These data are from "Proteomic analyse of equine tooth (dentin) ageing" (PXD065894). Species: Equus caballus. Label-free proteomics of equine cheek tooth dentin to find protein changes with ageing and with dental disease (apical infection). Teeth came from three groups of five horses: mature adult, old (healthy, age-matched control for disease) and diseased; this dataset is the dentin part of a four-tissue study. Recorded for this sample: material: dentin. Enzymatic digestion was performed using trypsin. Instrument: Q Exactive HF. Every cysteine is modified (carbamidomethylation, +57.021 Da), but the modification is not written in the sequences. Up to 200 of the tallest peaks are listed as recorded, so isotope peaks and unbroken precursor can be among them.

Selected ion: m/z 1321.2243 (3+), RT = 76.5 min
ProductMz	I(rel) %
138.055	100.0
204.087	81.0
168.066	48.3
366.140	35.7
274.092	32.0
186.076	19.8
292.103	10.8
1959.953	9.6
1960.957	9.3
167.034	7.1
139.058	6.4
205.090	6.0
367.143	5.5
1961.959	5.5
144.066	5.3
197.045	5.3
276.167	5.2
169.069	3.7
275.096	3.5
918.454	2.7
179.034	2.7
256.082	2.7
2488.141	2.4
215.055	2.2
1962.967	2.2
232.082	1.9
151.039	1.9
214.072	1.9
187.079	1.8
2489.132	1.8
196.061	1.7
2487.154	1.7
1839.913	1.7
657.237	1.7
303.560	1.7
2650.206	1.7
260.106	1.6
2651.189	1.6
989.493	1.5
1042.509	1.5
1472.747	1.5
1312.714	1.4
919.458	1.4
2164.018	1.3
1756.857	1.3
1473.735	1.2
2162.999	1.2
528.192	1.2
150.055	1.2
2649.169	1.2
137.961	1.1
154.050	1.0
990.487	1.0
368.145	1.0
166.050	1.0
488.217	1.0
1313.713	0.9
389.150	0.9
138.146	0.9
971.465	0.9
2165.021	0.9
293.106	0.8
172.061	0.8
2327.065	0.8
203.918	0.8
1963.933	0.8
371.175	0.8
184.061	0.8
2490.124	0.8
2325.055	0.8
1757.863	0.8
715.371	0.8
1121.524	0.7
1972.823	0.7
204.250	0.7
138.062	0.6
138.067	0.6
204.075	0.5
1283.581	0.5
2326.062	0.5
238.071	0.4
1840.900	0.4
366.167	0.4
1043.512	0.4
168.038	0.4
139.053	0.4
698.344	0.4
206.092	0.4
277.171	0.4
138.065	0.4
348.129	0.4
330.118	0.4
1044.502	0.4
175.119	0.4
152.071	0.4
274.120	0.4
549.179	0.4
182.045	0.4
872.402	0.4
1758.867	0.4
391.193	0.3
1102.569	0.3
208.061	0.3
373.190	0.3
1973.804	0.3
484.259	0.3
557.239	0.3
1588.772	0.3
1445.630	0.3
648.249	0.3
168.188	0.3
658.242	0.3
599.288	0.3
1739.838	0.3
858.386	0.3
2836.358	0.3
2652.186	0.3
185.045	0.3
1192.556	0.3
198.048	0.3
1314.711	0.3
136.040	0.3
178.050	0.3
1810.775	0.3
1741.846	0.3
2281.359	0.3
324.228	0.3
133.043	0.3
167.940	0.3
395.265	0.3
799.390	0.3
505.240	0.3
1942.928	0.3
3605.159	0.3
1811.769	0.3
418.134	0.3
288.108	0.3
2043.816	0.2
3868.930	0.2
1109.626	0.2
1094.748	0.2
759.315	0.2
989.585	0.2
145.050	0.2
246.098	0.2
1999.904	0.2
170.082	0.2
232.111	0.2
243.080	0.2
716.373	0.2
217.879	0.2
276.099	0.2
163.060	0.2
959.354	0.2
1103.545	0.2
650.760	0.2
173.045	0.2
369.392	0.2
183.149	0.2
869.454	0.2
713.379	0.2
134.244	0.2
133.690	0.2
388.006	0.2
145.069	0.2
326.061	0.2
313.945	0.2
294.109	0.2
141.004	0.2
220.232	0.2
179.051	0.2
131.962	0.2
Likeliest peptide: VCLDCPLLAPLN(+2204.77)DTR
How sure: fairly confident, 90%
Formula: C158H261N27O85S2; Monoisotopic mass: 3960.6372 Da; Matched intensity: 82%; Backbone bonds with an ion: 3 of 14; Protein: Alpha-2-HS-glycoprotein (AHSG, A0A5F5Q0V8); Taxon: Equus caballus; Observed mass: 3960.651 Da
Fragment matches: {"133.043": "imm(C(cam))", "138.055": "HexNAc fragment", "144.066": "HexNAc fragment", "145.069": "HexNAc fragment isotope", "168.066": "HexNAc-2H2O", "169.069": "HexNAc-2H2O isotope", "186.076": "HexNAc-H2O", "187.079": "HexNAc-H2O isotope", "204.087": "HexNAc", "205.090": "HexNAc isotope", "206.092": "HexNAc 2nd isotope", "260.106": "b2", "274.092": "NeuAc-H2O", "274.120": "internal CL", "275.096": "NeuAc-H2O isotope", "276.099": "NeuAc-H2O 2nd isotope", "276.167": "y2", "277.171": "y2 isotope", "292.103": "NeuAc", "293.106": "NeuAc isotope", "294.109": "NeuAc 2nd isotope", "324.228": "internal PLL", "366.140": "HexHexNAc", "367.143": "HexHexNAc isotope", "368.145": "HexHexNAc 2nd isotope", "371.175": "internal CPL", "389.150": "internal CLD", "395.265": "internal PLLA", "484.259": "internal CPLL", "528.192": "Hex2HexNAc", "549.179": "internal CLDC", "657.237": "HexHexNAcNeuAc", "658.242": "HexHexNAcNeuAc isotope", "1042.509": "b9", "1043.512": "b9 isotope", "1756.857": "Y0", "1757.863": "Y0 isotope", "1758.867": "Y0 2nd isotope", "1959.953": "Y1", "1960.957": "Y1 isotope", "1961.959": "Y1 2nd isotope", "1962.967": "Y1 3rd isotope", "2162.999": "Y2", "2164.018": "Y2 isotope", "2165.021": "Y2 2nd isotope", "2487.154": "Y4", "2488.141": "Y4 isotope", "2489.132": "Y4 2nd isotope", "2490.124": "Y4 3rd isotope", "2649.169": "Y5"}